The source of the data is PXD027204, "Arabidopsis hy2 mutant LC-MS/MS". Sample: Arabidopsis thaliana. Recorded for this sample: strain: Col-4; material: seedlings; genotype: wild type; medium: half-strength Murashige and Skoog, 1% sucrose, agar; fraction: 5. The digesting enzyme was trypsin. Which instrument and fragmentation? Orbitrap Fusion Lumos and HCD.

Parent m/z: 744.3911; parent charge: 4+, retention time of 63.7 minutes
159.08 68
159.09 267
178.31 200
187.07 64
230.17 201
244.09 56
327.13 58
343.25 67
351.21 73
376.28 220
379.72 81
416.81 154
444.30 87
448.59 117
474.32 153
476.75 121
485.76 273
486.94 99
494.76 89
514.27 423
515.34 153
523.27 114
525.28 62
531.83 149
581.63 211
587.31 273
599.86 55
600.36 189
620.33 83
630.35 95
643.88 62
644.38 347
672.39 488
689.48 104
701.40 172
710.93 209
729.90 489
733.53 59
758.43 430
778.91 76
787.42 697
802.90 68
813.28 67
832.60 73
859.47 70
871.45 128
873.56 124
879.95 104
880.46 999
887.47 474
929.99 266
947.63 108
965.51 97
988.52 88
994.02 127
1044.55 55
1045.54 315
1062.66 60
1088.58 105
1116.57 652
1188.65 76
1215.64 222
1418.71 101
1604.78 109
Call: [TMT6plex]-LTAEGGETGAVWDDGSHDDVK[TMT6plex]K[TMT6plex]
Reliability: confident, 99%
Other contenders: nothing close
Modified residues: a TMT 6/10/11-plex tag on the N-terminus, a TMT 6/10/11-plex tag on K21 and a TMT 6/10/11-plex tag on K22 | Elemental formula: C120[13C]12H207N30[15N]3O44 | Explained intensity: 77% | Organism: Arabidopsis thaliana | Measured neutral mass: 2973.535 Da | Residues whose order the peaks leave open: none
Labelled peaks:
internal TG 159.08
immonium W 159.09
internal EG 187.07
cleaved tag 230.17
internal EGG 244.09
b1 343.25
y1 376.28
y3 2+ 416.81
b2 444.30
y8 3+ 448.59
y4 2+ 474.32
y9 3+ 486.94
b3 515.34
y10 3+ 525.28
y5 2+ 531.83
y11 3+ 587.31
y6 2+ 600.36
y12 3+ 620.33
y7 2+ 643.88
b4 644.38
y8 2+ 672.39
b5 701.40
y9 2+ 729.90
y2 733.53
b6 758.43
y10-NH3 2+ 778.91
y10 2+ 787.42
y3 832.60
a7 859.47
y11-H2O 2+ 871.45
y11 2+ 880.46
b7 887.47
y12 2+ 929.99
y4 947.63
y13 2+ 965.51
b8 988.52
y14 2+ 994.02
y15 2+ 1044.55
b9 1045.54
y5 1062.66
a10 1088.58
b10 1116.57
b11 1215.64